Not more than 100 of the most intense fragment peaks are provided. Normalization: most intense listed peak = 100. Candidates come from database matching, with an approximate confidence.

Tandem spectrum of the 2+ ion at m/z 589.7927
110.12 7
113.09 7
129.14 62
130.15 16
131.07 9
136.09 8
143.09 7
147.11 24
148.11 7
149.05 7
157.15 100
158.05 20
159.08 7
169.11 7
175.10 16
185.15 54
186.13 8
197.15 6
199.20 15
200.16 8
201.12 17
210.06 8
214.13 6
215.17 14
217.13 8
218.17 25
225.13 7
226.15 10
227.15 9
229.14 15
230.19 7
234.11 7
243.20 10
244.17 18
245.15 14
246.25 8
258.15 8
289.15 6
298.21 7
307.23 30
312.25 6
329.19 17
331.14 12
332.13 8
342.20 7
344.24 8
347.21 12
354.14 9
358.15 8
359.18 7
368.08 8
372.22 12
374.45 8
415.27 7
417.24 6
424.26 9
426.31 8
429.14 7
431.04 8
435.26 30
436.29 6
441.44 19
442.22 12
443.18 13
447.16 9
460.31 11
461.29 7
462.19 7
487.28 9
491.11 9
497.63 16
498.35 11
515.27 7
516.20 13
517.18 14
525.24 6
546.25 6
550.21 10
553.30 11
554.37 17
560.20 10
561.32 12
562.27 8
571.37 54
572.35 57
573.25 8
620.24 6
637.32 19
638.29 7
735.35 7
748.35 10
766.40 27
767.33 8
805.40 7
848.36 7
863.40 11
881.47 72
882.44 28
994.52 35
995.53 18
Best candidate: ALIDESDKC[Carbamidomethyl]K (99%)
Modifications: carbamidomethylation on C9
Calculated monoisotopic mass: 1177.5649 Da
Mass error: +5.1 ppm
Intensity explained: 42%
Bonds covered: 9 of 9
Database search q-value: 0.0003
Protein: Uncharacterized protein (Tb08.10K10.250, Q57YT8)
Precursor neutral mass: 1177.571 Da
Annotation: a2 at 157.15, y7 at 881.47, y1-H2O at 129.14, b2 at 185.15, y8 at 994.52, y3 at 435.26, y2 at 307.23, y7 isotope at 882.44, y6 at 766.40, y1 at 147.11, y5 at 637.32, y7++ at 441.44, y8 isotope at 995.53, y9++ at 554.37, y7-H2O at 863.40, y4 at 550.21, y6-H2O at 748.35, y6 isotope at 767.33, y5 isotope at 638.29, b3 at 298.21, y3 isotope at 436.29, y5-NH3 at 620.24, y2-H2O at 289.15, y3-H2O at 417.24

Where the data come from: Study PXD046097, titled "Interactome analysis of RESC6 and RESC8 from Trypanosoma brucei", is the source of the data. Species: Trypanosoma brucei. Recorded for this sample: strain: procyclic form 29-13; material: mitochondrial extract; extract: streptavidin pulldown of biotinylated proteins; genotype: RESC8-TurboID, RESC14 RNAi. Digestion protease: trypsin. Setup: Orbitrap Fusion Lumos, HCD. Low-resolution MS/MS; allow 0.5 m/z on fragment masses.